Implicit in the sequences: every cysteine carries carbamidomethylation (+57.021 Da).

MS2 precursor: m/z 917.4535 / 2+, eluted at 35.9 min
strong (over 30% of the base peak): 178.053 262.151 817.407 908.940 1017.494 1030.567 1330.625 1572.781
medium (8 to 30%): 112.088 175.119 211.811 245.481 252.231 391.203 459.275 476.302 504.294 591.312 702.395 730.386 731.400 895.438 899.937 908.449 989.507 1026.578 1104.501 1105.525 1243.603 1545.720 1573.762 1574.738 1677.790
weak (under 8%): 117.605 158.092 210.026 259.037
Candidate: RYALPEGTEPETVESR 99%
Calculated monoisotopic mass: 1832.8905 Da; Precursor mass error: +1.1 ppm; Intensity explained: 70%; Order not shown by the fragments: Y2-A3, P5-E6, G7-E9, P10-E11, T12-E14
Interpreted peaks:
  175.119 y1+
  262.151 y2+
  591.312 y5+
  817.407 y7+
  1104.501 y10+
  1330.625 y12+
  1677.790 y15+
  391.203 b3+
  504.294 b4+
  730.386 b6+
  1017.494 b9+
  1243.603 b11+
  1572.781 b14+
  158.092 y1-NH3+
  476.302 a4+
  702.395 a6+
  989.507 a9+
  908.449 prec-H2O++
  908.940 prec-NH3++
  112.088 immonium R-NH3

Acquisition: The digestion used trypsin. Fragmentation was carried out by HCD, with Q Exactive as the instrument.